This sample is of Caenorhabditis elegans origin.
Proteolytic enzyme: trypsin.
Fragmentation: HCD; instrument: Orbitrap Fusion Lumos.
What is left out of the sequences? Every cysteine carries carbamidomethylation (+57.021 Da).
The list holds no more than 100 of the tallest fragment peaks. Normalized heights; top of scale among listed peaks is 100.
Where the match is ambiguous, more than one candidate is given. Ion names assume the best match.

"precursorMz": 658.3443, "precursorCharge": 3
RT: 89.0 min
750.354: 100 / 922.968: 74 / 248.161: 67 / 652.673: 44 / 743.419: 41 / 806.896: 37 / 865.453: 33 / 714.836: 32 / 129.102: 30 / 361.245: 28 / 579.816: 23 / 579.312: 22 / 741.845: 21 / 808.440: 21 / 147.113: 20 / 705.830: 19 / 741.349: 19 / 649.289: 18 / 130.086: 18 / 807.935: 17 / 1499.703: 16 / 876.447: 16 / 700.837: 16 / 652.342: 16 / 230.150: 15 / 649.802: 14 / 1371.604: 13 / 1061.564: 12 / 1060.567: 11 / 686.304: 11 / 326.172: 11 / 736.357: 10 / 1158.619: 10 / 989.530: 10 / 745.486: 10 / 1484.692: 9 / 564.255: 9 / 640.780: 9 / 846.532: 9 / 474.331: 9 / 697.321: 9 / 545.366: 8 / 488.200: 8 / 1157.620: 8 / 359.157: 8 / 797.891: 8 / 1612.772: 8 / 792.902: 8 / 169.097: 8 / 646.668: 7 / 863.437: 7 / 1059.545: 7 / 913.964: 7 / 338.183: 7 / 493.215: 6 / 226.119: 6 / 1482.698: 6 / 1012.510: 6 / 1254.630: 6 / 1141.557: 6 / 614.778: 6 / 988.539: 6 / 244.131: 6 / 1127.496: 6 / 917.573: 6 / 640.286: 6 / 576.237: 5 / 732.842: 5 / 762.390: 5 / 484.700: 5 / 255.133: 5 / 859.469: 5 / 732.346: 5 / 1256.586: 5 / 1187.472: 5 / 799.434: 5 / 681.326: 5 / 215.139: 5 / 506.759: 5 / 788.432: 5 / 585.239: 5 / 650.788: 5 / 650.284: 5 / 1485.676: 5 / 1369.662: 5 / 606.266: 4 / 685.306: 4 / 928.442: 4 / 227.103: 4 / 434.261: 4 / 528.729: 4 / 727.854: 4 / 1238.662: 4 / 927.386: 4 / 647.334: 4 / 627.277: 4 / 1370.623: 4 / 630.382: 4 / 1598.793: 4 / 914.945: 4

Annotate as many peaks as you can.
147.113: y1+ +K | 248.161: y2+ +T | 361.245: y3+ +I | 474.331: y4+ +I | 545.366: y5+ +A | 745.486: y7+ +SL | 846.532: y8+ +T | 917.573: y9+ +A | 743.419: y14++ | 807.935: y15++ +E | 865.453: y16++ +D | 922.968: y17++ +D | 244.131: b2+ +KD | 359.157: b3+ +D | 488.200: b4+ +E | 493.215: b8++ | 528.729: b9++ +A | 1127.496: b10+ +A | 564.255: b10++ | 614.778: b11++ +T | 714.836: b13++ +SL | 1499.703: b14+ +A | 750.354: b14++ | 1612.772: b15+ +I | 806.896: b15++ | 863.437: b16++ +I | 913.964: b17++ +T | 129.102: y1-H2O+ | 130.086: y1-NH3+ | 230.150: y2-H2O+ | 799.434: y15-NH3++ | 226.119: b2-H2O+ | 227.103: b2-NH3+ | 484.700: b8-NH3++ | 606.266: b11-NH3++ | 649.289: b12-H2O++ | 705.830: b13-H2O++ | 741.349: b14-H2O++ | 741.845: b14-NH3++ | 797.891: b15-H2O++ | 652.342: precursor-H2O+++ | 652.673: precursor-NH3+++ | 215.139: int. IT | 808.440: y15++ isotope

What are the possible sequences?
* KDDEPERDAATSLAIITK | 0.99